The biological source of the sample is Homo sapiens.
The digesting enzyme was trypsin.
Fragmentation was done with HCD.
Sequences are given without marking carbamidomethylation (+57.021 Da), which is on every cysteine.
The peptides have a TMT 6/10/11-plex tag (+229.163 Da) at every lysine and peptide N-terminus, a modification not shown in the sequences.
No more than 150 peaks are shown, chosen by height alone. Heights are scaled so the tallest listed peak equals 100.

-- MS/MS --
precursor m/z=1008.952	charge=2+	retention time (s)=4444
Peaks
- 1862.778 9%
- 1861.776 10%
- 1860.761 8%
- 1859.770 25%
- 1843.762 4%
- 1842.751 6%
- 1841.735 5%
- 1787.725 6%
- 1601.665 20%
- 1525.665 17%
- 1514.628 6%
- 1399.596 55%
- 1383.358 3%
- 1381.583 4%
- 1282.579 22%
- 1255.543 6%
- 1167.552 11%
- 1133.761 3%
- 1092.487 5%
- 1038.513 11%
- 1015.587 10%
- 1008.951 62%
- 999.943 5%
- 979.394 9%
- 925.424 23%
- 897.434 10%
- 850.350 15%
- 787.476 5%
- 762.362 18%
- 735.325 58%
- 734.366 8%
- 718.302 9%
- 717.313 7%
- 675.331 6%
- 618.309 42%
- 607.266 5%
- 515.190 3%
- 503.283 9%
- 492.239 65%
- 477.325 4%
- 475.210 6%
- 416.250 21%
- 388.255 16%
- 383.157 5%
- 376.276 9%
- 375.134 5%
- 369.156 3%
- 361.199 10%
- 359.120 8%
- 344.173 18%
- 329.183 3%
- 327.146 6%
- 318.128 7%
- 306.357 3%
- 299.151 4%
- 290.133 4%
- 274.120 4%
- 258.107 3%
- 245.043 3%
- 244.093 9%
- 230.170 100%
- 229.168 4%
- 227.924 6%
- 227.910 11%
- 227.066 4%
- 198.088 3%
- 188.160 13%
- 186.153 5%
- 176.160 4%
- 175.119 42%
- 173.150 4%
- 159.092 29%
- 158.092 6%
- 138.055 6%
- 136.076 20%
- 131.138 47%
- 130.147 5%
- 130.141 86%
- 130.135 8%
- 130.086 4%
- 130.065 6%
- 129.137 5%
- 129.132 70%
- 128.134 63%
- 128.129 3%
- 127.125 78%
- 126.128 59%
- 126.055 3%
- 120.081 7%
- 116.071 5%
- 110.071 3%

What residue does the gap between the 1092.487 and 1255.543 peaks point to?
The observed gap, 163.056, agrees with the residue mass of tyrosine (Y), 163.063.

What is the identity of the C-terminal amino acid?
It is arginine (R).

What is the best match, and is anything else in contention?
1. WSDGSYLEDQDMWR	very high

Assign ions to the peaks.
tag reporter	126.128
tag reporter	127.125
tag reporter	128.129
tag reporter	128.134
tag reporter	129.132
tag reporter	129.137
tag reporter	130.135
tag reporter	130.141
tag reporter	130.147
tag reporter	131.138
Y immonium	136.076
y1-17	158.092
W immonium	159.092
y1	175.119
intact tag	230.170
int DQ	244.093
int MW-28	290.133
int MW	318.128
y2-17	344.173
int DQD	359.120
y2	361.199
int QDM	375.134
a1	388.255
b1	416.250
y3-17	475.210
y3	492.239
b2	503.283
y4	607.266
b3	618.309
b4	675.331
y5-18	717.313
y5-17	718.302
a5	734.366
y5	735.325
b5	762.362
y6	850.350
a6	897.434
b6	925.424
y7	979.394
precursor-18^2	999.943
precursor^2	1008.951
b7	1038.513
y8	1092.487
b8	1167.552
y9	1255.543
b9	1282.579
y11-18	1381.583
y11	1399.596
y12	1514.628
b11	1525.665
y13	1601.665

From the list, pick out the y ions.
y1, y2, y3, y4, y5, y6, y7, y8, y9, y11, y12 and y13.